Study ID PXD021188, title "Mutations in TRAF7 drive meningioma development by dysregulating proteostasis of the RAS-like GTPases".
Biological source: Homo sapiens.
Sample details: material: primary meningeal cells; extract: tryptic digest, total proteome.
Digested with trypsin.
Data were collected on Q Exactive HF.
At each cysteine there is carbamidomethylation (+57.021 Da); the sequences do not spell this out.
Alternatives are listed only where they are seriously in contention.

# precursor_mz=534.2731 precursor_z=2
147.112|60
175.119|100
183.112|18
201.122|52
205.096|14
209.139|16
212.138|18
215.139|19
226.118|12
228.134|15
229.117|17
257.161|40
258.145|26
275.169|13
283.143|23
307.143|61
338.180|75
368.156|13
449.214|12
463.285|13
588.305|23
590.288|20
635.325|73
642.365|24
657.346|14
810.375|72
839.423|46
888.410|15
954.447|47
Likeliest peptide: LDGFGDSTKK
ID confidence: very strong, 99%
PTMs: none; Formula: C46H74N12O17; Theoretical neutral mass: 1066.5295 Da; Intensity explained: 27%; Backbone bonds with an ion: 4 of 9; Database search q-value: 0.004; Protein: Protein zwilch homolog (ZWILCH, Q9H900); Position in protein: 309-318; Taxon: Homo sapiens; Measured neutral mass: 1066.532 Da; Residues the ladder does not order: G3-D6, S7-K9
Assignments:
147.112: y1
201.122: a2
954.447: y9
839.423: y8
258.145: a3
229.117: b2
463.285: y4